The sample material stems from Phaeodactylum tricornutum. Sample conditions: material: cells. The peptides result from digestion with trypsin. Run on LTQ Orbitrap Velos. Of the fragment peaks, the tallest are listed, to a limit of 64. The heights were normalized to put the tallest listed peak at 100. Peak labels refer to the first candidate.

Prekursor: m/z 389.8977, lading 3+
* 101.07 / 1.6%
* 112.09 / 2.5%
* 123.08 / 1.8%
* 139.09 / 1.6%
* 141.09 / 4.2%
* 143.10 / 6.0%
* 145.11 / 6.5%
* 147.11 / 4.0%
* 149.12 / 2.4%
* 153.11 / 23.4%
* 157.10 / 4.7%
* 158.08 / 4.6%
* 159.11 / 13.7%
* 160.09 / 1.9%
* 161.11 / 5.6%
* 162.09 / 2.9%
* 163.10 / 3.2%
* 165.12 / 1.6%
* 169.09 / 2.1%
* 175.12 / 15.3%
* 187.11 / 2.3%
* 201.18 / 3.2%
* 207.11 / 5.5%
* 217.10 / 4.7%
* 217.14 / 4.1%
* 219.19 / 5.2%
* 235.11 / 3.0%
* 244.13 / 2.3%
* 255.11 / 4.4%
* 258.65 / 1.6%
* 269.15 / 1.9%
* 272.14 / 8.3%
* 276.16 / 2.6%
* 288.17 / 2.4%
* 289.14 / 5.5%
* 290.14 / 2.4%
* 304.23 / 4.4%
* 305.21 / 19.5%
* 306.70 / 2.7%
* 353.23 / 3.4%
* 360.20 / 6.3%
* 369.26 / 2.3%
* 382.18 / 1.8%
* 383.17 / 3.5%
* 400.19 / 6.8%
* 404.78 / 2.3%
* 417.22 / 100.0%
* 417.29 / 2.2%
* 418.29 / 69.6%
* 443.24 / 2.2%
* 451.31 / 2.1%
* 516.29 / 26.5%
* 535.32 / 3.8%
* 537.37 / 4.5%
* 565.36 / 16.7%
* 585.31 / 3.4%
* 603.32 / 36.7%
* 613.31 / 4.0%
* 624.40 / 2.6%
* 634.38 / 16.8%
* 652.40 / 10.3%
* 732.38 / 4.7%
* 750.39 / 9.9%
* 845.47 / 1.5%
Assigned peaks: 175.12 is y1; 360.20 is y3; 417.22 is y4; 516.29 is y5; 258.65 is y5++; 603.32 is y6; 750.39 is y7; 418.29 is b1; 565.36 is b2; 652.40 is b3; 272.14 is y2-NH3; 400.19 is y4-NH3; 585.31 is y6-H2O; 732.38 is y7-H2O; 634.38 is b3-H2O; 537.37 is a2; 624.40 is a3; 157.10 is internal-VG; 159.11 is internal-SV-CO; 187.11 is internal-SV; 207.11 is internal-FS-CO; 217.10 is internal-FS-H2O; 235.11 is internal-FS; 244.13 is internal-SVG; 112.09 is immonium R-NH3; 305.21 is intact tag
Proposed peptide: [iTRAQ8plex]-IFSVGANR, very high, 99%
Mods: an iTRAQ 8-plex tag on the N-terminus
Monoisotopic mass: 1166.6715 Da
Precursor error: -0.2 ppm
Backbone bonds with an ion: 6 of 7
From protein: CMP/dCMP-type deaminase domain-containing protein (PTTT1_LOCUS38889, A0A8J9TIN6)
Measured neutral mass: 1166.671 Da